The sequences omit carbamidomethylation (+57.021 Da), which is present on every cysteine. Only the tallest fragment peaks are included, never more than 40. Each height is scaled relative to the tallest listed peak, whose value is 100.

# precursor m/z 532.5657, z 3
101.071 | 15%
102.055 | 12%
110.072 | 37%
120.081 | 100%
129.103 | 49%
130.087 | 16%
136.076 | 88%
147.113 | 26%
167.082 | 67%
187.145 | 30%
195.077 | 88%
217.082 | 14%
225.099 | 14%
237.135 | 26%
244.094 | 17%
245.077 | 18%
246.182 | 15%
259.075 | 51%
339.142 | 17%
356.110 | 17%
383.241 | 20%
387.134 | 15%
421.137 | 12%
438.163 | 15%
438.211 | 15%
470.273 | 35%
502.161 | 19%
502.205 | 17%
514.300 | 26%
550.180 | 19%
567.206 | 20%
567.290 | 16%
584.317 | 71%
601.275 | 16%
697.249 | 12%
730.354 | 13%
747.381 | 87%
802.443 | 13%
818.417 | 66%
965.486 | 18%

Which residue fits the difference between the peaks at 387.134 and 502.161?
The step is 115.027; aspartate (D) has residue mass 115.027 and matches it.

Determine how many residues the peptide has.
Peptide length = 13 residues.

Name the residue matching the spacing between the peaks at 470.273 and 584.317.
A residue mass of 114.043, that of asparagine (N), matches the observed gap of 114.044.

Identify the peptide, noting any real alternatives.
[Glu->pyro-Glu]-EM[Oxidation]QDEFAYNSHVK - almost certain, 99%

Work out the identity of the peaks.
101.071: Q immonium
102.055: E immonium
110.072: H immonium
120.081: F immonium
129.103: y1-H2O
130.087: y1-NH3
136.076: Y immonium
147.113: y1
195.077: b2-CH4SO
217.082: internal DE-CO
225.099: internal SH
237.135: internal HV
244.094: internal QD
245.077: internal DE
246.182: y2
259.075: b2
339.142: internal NSH
383.241: y3
387.134: b3
438.163: b4-CH4SO
438.211: internal NSHV
470.273: y4
502.161: b4
502.205: internal YNSH
567.206: b5-CH4SO
567.290: y5-NH3
584.317: y5
730.354: y6-NH3
747.381: y6
818.417: y7
965.486: y8

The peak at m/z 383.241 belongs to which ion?
m/z 383.241 = y3; the last 3 residues (HVK), charge 1+.